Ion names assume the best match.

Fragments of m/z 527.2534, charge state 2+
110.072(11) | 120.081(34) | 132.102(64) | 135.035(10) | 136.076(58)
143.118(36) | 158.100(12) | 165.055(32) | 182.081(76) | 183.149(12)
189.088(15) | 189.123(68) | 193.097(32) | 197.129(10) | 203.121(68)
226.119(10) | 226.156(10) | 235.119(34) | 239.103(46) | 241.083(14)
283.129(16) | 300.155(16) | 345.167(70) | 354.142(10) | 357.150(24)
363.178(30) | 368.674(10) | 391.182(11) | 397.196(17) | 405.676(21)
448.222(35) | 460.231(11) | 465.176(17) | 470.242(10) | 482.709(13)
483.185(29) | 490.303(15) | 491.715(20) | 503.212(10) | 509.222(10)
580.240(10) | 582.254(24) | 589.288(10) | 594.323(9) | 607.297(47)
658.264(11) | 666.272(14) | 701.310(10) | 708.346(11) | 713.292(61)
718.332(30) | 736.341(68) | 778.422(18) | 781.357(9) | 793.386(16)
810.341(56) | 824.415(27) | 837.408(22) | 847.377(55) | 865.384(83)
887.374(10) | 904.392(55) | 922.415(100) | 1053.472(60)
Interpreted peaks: 132.102 -> y1 +L, 189.123 -> y2 +G, 235.119 -> b2 +HP, 363.178 -> b3 +Q, 460.231 -> b4 +P, 607.297 -> b5 +F, 736.341 -> b6 +E, 368.674 -> b6^2, 865.384 -> b7 +E, 300.155 -> y3-18, 345.167 -> b3-18, 589.288 -> b5-18, 718.332 -> b6-18, 847.377 -> b7-18, 904.392 -> b8-18, 708.346 -> a6, 226.119 -> internal-PQ, 470.242 -> internal-PQPF, 503.212 -> internal-PFEE, 110.072 -> imm H, 120.081 -> imm F
Peptide matches:
- HPQPFEEGL (confidence 99%)
Chemical formula: C48H68N12O15 | Calculated mass: 1052.4927 Da | Error: -0.4 ppm | Explained intensity: 39% | Backbone bonds with an ion: 7 of 8 | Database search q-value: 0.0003 | From protein: Peroxisomal targeting signal 1 receptor (PEX5, P50542) | Organism: Homo sapiens | Observed mass: 1052.492 Da | Stretches of unproven order: H1-P2
Probable co-eluting peptide: MVETHDPIL, 2+, precursor 527.77. Ions: 594.323 -> y5, 713.292 -> b6, 810.341 -> b7, 824.415 -> y7

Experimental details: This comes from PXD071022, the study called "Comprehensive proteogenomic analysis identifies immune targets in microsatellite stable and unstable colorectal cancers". The sample is from Homo sapiens. Sample conditions: material: primary tumor tissue (rectum); clinical group: rectum adenocarcinoma; extract: HLA class I peptides (W6/32 immunoprecipitation). There was no protease digestion in this experiment. Recorded on Orbitrap Ascend.